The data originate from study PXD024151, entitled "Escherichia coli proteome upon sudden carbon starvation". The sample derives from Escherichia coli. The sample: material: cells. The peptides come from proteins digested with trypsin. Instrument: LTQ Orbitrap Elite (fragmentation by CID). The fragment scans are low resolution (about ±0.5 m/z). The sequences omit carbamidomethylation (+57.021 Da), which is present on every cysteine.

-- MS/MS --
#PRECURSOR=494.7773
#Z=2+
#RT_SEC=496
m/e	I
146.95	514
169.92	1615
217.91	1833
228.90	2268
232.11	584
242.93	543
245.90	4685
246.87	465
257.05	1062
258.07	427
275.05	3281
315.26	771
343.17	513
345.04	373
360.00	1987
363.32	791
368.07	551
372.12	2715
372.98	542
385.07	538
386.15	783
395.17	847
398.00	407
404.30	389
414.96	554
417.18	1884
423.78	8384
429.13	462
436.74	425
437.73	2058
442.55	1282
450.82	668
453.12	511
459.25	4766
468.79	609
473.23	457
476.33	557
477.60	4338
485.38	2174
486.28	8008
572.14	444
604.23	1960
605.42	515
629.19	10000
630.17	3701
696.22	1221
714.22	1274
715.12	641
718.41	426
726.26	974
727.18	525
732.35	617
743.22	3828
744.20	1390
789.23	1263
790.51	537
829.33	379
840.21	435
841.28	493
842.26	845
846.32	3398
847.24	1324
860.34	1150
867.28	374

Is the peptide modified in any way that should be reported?
No, none.

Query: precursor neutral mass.
987.540 Da, the result of (m/z minus 1.00728) times 2.

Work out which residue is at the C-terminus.
Lysine, K.

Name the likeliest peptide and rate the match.
AAGGQLSEKK
Match confidence: secure, 99%

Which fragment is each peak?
[(146.95, "y1"), (257.05, "b4"), (275.05, "y2"), (368.07, "b5-NH3"), (385.07, "b5"), (395.17, "y7++"), (423.78, "y8++"), (459.25, "y9++"), (473.23, "y4-H2O"), (604.23, "y5"), (605.42, "y5 isotope"), (696.22, "b8-H2O"), (714.22, "b8"), (715.12, "b8 isotope"), (732.35, "y6"), (789.23, "y7"), (829.33, "y8-NH3"), (842.26, "b9"), (846.32, "y8"), (847.24, "y8 isotope")]

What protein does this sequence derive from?
NAD-dependent malic enzyme (maeA, Q8XAS9), residues 288 to 297.

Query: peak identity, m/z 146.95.
Assignment for m/z 146.95: y1, i.e. the last residue (K), charge 1+.

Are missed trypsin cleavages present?
1 altogether: after K9.

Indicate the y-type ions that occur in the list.
y1, y2, y5, y6, y7, y8 and y9.